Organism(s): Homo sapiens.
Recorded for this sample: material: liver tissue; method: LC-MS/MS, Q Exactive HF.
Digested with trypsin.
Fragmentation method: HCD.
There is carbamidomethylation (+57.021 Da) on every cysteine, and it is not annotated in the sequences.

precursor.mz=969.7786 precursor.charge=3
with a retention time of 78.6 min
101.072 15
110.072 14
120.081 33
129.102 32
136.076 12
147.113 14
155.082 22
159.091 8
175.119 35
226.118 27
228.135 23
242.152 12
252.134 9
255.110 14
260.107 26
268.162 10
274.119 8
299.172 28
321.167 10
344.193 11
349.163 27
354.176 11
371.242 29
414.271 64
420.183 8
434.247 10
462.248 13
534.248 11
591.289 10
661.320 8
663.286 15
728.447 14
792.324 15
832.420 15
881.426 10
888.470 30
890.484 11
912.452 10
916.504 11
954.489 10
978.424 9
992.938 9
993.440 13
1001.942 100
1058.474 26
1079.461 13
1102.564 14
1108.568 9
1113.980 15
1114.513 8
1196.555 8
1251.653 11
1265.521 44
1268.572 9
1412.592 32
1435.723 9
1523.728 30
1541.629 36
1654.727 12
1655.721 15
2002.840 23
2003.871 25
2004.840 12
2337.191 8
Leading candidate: GSVGAGSFQLPGGHLEFGETWEECAQR picked at isotope +1, 0.85; or GSVGAGSFQ[+0.9840]LPGGHLEFGETWEECAQR, 0.05
Chemical formula: C126H184N36O42S
Calculated mass: 2905.3090 Da
Bond coverage: 12 of 26
Peak identities under the best match: 101.072: imm Q, 110.072: imm H, 120.081: imm F, 155.082: internal PG, 159.091: imm W, 175.119: y1, 226.118: b3-H2O, 228.135: internal VGA, 242.152: internal QL, 349.163: internal PGGH, 354.176: b5-H2O, 462.248: internal PGGHL, 534.248: y4, 591.289: internal PGGHLE, 663.286: y5, 792.324: y6, 978.424: y7, 992.938: y17-H2O++, 993.440: y17-NH3++, 1001.942: y17++, 1058.474: y18++, 1079.461: y8, 1113.980: y19-NH3++, 1265.521: y10, 1412.592: y11, 1541.629: y12, 1654.727: y13, 1655.721: y13 isotope, 2002.840: y17